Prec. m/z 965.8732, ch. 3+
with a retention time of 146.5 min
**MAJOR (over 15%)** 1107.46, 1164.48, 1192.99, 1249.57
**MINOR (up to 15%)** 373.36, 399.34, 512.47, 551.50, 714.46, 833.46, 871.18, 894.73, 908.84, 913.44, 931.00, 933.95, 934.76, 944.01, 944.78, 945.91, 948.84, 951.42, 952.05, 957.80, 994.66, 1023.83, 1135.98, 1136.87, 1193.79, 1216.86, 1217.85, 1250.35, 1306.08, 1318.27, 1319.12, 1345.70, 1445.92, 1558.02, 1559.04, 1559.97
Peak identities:
399.34	b4
512.47	b5
894.73	y28^3
994.66	y19^2
1107.46	y22^2
1135.98	y23^2
1164.48	y24^2
1192.99	y25^2
1249.57	y26^2
1306.08	y27^2
Ranked matches:
- TLAIIGGGPAGYAAAVSAAQQGRNVLLIDK (fairly confident, 90%)
Chemical formula: C128H215N37O39
Calculated monoisotopic mass: 2894.5978 Da
Precursor mass error: -0.0 ppm
Share of listed intensity explained: 68%
Bond coverage: 8 of 29
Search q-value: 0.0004
Source protein: Dihydrolipoyl dehydrogenase (acoL, O34324)
Organism: Bacillus subtilis
Observed mass: 2894.598 Da

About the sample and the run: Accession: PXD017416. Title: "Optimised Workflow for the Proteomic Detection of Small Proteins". Derived from Bacillus subtilis subsp. subtilis str. 168. Sample conditions: strain: 168 trp+; material: cells; extract: Lys-C digest; method: LTQ Orbitrap Elite, CID. The fragmentation method was CID. Fragment m/z values are accurate only to about 0.5.